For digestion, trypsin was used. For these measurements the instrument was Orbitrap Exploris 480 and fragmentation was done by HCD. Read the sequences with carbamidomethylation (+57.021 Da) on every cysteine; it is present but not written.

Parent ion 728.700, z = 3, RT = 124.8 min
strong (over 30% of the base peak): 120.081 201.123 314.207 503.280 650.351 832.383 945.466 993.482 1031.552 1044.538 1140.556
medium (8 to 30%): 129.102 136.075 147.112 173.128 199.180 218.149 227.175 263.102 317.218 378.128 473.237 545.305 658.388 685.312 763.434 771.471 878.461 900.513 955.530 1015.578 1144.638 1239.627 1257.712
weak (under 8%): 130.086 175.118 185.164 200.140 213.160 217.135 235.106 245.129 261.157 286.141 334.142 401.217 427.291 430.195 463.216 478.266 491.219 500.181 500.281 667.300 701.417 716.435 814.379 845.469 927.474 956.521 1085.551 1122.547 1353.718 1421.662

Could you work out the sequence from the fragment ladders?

Precursor m/z 728.700, charge 3+, neutral mass 2183.078 Da.

From a start of water plus a proton (19.018), the y ions read from the C-terminal end:
y1 147.112: +128.094 = K
y2 218.149: +71.037 = A
y3 317.218: +99.069 = V
y 503.280: +186.062 = a gap consistent with W, or A + D, or E + G
y 650.351: +147.071 = F
y 763.434: +113.083 = L/I
y 878.461: +115.027 = D
y 993.482: +115.021 = D
y 1140.556: +147.074 = F
y 1239.627: +99.071 = V
What is left from the last y ion to MH+: 944.46 = an unresolved gap

The b series goes from the N-terminus, and its starting value is a proton (1.007):
b2 200.140: +199.133 = a gap consistent with A + K
b4 430.195: +230.055 = possibly D + D
b 685.312: +255.117 = an unresolved gap
b 832.383: +147.071 = F
b 945.466: +113.083 = L/I
b 1044.538: +99.072 = V
b 1421.662: +377.124 = an unresolved gap

Result: {199.133}{230.055}{255.117}FLVFDDLF{186.062}VAK, incomplete where a mass is shown. Leu and Ile weigh the same, so both are written L.

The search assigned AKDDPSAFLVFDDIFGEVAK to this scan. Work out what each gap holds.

The gap of 199.133 is AK, calculated 199.132.
The gap of 230.055 is DD, calculated 230.054.
The gap of 255.117 is PSA, calculated 255.122.
The gap of 186.062 is GE, calculated 186.064.
Total: 2183.079 Da calculated, 2183.078 Da from the precursor.

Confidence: 0.99
Fragment matches: y(1) (147.11) | y(2) (218.15) | y(3) (317.22) | y(5) (503.28) | y(6) (650.35) | y(7) (763.43) | y(8) (878.46) | y(9) (993.48) | y(10) (1140.56) | y(11) (1239.63) | b(2) (200.14) | b(4) (430.20) | b(7) (685.31) | b(8) (832.38) | b(9) (945.47) | b(9) 2+ (473.24) | b(10) (1044.54) | b(13) (1421.66) | y(1)-H2O (129.10) | y(1)-NH3 (130.09) | y(2)-NH3 (201.12) | y(10)-H2O (1122.55) | b(7)-H2O (667.30) | b(8)-H2O (814.38) | LV-CO internal (185.16) | LV internal (213.16) | FD-CO internal (235.11) | FD internal (263.10) | GEV internal (286.14) | FGE internal (334.14) | FDD internal (378.13) | Imm-F (120.08)
Likely co-fragmented peptide: TVLIMELINNVAK (2+, m/z 729.42): b(3) (314.21) | b(4) (427.29) | y(5) (545.31) | y(6) (658.39) | y(7) (771.47) | y(8) (900.51) | y(9) (1031.55) | y(10) (1144.64)